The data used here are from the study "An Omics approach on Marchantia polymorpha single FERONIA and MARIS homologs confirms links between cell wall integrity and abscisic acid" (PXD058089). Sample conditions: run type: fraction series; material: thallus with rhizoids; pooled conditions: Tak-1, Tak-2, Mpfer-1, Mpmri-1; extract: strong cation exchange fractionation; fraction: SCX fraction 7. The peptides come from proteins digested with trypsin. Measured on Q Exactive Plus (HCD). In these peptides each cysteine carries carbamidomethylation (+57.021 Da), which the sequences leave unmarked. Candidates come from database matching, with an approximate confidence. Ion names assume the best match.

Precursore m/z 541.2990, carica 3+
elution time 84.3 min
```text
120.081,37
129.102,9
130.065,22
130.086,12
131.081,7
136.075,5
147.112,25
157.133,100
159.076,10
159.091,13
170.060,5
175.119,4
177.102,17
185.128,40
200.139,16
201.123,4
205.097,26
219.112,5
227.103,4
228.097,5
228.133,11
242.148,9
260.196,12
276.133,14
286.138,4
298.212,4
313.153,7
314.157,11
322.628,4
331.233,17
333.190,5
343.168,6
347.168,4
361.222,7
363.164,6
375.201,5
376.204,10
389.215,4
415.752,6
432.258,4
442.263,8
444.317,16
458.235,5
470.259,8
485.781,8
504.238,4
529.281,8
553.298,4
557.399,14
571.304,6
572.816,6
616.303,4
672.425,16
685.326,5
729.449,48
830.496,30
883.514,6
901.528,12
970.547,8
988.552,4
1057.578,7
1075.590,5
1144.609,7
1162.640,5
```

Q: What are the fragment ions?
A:
imm(F)	120.081
y1-H2O+	129.102
y1-NH3+	130.086
int AS-CO	131.081
y1+	147.112
a2+	157.133
int AS	159.076
int GF-CO	177.102
b2+	185.128
int GF	205.097
int FA	219.112
b3+	242.148
y2+	260.196
int GFA	276.133
int GDI	286.138
int ILA	298.212
y3+	331.233
a4+	361.222
int GFAS	363.164
b4+	389.215
y8++	415.752
y9-H2O++	442.263
y4+	444.317
y10-H2O++	485.781
b6-H2O+	529.281
y5+	557.399
y12-H2O++	572.816
b7-H2O+	616.303
y6+	672.425
y7+	729.449
y8+	830.496
y9-H2O+	883.514
y9+	901.528
y10-H2O+	970.547
y11-H2O+	1057.578
y11+	1075.590
y12-H2O+	1144.609
y12+	1162.640

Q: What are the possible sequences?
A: ALGFASSSATGDILAIK
Reliability: very strong

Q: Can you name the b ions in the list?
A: b2, b3 and b4.

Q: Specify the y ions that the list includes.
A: y1, y2, y3, y4, y5, y6, y7, y8, y9, y11 and y12.